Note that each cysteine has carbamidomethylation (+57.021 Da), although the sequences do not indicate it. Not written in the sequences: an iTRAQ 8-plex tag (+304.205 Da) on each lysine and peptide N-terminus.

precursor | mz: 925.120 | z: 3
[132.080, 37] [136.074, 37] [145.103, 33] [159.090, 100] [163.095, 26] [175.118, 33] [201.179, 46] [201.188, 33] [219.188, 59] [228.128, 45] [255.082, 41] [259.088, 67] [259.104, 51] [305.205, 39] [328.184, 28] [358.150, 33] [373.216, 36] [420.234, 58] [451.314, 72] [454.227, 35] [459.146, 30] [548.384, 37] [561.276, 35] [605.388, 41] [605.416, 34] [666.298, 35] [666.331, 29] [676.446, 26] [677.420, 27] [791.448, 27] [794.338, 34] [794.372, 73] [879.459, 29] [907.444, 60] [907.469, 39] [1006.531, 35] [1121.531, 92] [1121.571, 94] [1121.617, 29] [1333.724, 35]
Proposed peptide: DMDQLVDVISSWMASN(+0.98)AGPK
Confidence in the match: 80%
Next best: nothing close
Measured neutral mass: 2772.338 Da
Labelled peaks: {"159.09": "Imm-W", "328.18": "int(LVD)", "420.23": "b1", "451.31": "y1", "605.39": "y3", "666.30": "b3", "791.45": "y5", "794.37": "b4", "907.44": "b5", "1121.53": "b7"}

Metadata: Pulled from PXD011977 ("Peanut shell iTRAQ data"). Sample source (organism): Arachis hypogaea. Sample conditions: run type: fraction series; material: shell; extract: high-pH reversed-phase peptide fraction; itraq channels: mixed treatment conditions. Proteins were proteolysed with trypsin. Instrument used: TripleTOF 5600.